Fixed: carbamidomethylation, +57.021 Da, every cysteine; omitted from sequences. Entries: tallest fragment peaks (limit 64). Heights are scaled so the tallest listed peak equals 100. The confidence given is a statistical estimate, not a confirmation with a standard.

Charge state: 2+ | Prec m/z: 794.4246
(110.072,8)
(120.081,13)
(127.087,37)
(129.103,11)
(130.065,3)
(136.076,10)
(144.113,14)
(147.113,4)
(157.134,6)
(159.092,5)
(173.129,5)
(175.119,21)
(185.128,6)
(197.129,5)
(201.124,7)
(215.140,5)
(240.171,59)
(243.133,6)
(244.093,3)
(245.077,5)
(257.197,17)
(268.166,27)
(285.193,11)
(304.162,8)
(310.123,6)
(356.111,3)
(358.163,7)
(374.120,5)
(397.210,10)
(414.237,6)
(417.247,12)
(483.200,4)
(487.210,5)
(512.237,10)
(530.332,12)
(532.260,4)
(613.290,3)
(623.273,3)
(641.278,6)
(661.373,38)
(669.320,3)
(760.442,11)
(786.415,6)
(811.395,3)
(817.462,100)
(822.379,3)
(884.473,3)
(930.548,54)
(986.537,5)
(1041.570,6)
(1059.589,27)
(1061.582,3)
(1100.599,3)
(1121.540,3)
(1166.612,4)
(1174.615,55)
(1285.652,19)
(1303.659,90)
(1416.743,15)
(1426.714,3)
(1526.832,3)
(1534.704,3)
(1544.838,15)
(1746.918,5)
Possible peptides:
* K(carb)LEDELGVMLLER 0.85
Mods: carbamylation on K1
Monoisotopic mass: 1586.8338 Da
Error: +0.5 ppm
Matched intensity: 69%
Backbone bonds with an ion: 12 of 12
Observed mass: 1586.835 Da
Ions assigned: a1 = 144.113, y1 = 175.119, int LE-CO = 215.140, int LE = 243.133, int ED = 245.077, a2 = 257.197, b2-NH3 = 268.166, b2 = 285.193, y2 = 304.162, int EDE-H2O = 356.111, int LED = 358.163, int EDE = 374.120, b3-NH3 = 397.210, b3 = 414.237, y3 = 417.247, b4-NH3 = 512.237, y4 = 530.332, b5-NH3 = 641.278, y5 = 661.373, y6 = 760.442, y7 = 817.462, y8 = 930.548, y9-H2O = 1041.570, y9 = 1059.589, y10 = 1174.615, y11-H2O = 1285.652, y11 = 1303.659, y12 = 1416.743

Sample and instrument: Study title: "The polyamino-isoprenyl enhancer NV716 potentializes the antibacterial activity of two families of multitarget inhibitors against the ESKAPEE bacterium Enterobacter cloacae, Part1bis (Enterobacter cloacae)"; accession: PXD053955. The sample derives from Enterobacter cloacae. Sample details: strain: ATCC 23355; material: cell lysate; extract: streptavidin enrichment of click-labelled proteins. Cleavage enzyme: trypsin. The experiment used Q Exactive Plus as its mass spectrometer. The software merged each recognised isotope cluster into one peak at charge 1.